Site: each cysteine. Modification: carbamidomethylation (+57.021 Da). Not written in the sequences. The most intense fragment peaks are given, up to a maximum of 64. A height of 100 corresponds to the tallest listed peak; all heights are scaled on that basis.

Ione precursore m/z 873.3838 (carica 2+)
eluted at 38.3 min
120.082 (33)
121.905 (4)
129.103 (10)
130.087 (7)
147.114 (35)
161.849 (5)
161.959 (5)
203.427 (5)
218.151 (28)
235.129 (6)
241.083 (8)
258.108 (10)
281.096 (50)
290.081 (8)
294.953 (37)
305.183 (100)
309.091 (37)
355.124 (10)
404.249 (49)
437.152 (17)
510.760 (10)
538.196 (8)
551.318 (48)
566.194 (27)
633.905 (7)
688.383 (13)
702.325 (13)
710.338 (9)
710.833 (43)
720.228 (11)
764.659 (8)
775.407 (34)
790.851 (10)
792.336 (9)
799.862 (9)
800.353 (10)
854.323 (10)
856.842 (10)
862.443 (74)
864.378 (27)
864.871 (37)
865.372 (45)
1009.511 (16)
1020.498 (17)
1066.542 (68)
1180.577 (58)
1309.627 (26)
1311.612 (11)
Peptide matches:
#1 FCQ(deam)ENGFSSHFVSAK (high, 99%)
Modified residues: deamidation on Q3 | Chemical formula: C77H108N20O25S | Calculated monoisotopic mass: 1744.7515 Da | Precursor mass error: +0.9 ppm | Backbone bonds with an ion: 13 of 14 | Protein: Ras-related protein Rab-28 (RAB28, P51157) | Residues: 147-161 | Taxon: Homo sapiens | Precursor neutral mass: 1744.753 Da | Residues the ladder does not order: C2-Q3
Marked peaks:
* 147.114 = y1
* 218.151 = y2
* 305.183 = y3
* 404.249 = y4
* 551.318 = y5
* 688.383 = y6
* 775.407 = y7
* 862.443 = y8
* 1009.511 = y9
* 1066.542 = y10
* 1180.577 = y11
* 1309.627 = y12
* 799.862 = y14++
* 437.152 = b3
* 566.194 = b4
* 129.103 = y1-H2O
* 130.087 = y1-NH3
* 710.833 = y13-H2O++
* 790.851 = y14-H2O++
* 720.228 = b6-NH3
* 538.196 = a4
* 864.378 = p-H2O++
* 864.871 = p-NH3++
* 290.081 = internal-CQ(deam)
* 120.082 = imm(F)
* 865.372 = p-NH3++ iso1

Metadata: This sample is of Homo sapiens origin. Cleaved with trypsin. Fragmented by HCD.